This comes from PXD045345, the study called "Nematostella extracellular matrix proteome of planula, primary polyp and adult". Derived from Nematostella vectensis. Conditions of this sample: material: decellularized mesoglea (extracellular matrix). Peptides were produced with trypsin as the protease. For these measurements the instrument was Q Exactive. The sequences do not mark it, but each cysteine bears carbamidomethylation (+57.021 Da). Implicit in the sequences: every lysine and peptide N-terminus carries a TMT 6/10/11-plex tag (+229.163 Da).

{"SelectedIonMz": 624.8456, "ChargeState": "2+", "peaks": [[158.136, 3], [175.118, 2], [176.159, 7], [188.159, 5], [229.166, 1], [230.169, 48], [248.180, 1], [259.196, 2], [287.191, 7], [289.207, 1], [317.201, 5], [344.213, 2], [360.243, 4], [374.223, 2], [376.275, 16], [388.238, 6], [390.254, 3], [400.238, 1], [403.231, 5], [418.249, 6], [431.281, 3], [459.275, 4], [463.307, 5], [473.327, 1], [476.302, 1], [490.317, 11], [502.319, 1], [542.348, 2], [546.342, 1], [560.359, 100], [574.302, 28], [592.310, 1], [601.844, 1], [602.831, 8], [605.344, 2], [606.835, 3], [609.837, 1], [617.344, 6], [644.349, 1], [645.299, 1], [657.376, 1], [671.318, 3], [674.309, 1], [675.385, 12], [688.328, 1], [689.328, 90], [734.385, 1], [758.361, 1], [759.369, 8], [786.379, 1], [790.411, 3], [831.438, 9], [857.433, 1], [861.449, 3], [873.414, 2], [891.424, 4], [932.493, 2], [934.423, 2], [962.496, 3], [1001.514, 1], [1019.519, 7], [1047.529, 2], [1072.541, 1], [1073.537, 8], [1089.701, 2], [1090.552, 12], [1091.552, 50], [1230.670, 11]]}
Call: GTADDPSK, probability 0.99
Molecular formula: C47[13C]8H91N11[15N]2O19
Theoretical neutral mass: 1247.6763 Da
Matched intensity: 62%
Bond coverage: 7 of 7
Protein's organism: Nematostella vectensis
Measured neutral mass: 1247.677 Da
Order taken from the database: none
Peak labels:
- 376.275: y1
- 463.307: y2
- 560.359: y3
- 675.385: y4
- 790.411: y5
- 861.449: y6
- 962.496: y7
- 287.191: b1
- 388.238: b2
- 459.275: b3
- 574.302: b4
- 689.328: b5
- 786.379: b6
- 873.414: b7
- 542.348: y3-H2O
- 657.376: y4-H2O
- 671.318: b5-H2O
- 259.196: a1
- 360.243: a2
- 431.281: a3
- 230.169: whole tag